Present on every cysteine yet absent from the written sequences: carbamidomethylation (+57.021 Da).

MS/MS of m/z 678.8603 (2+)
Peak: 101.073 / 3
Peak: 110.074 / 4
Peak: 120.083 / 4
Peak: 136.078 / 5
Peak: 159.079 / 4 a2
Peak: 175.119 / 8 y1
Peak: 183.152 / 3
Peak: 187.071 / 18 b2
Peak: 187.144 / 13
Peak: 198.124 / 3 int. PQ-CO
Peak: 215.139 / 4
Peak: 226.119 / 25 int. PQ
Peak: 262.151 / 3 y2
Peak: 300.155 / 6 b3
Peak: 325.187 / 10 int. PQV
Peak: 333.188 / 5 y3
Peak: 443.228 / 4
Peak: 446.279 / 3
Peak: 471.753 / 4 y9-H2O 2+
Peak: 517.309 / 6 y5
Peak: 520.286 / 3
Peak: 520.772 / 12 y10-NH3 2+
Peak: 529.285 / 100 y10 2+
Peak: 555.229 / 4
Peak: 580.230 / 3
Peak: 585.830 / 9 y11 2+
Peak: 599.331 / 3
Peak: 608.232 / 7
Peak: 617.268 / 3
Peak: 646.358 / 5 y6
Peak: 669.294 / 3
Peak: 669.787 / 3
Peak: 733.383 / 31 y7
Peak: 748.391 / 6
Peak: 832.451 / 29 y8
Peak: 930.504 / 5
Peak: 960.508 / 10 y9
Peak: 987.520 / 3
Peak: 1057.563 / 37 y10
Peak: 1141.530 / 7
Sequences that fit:
* GELPQVSEALASR - 99%
Modifications: none; Elemental formula: C57H97N17O21; Calculated monoisotopic mass: 1355.7045 Da; Precursor mass error: +1.1 ppm; Precursor neutral mass: 1355.706 Da; Order not shown by the fragments: G1-E2, A9-L10

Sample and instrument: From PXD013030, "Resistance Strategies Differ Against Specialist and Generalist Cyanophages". Recorded for this sample: organism: Synechococcus; treatment: uninfected. Proteins were proteolysed with trypsin. Spectra from Q Exactive, fragmentation method HCD.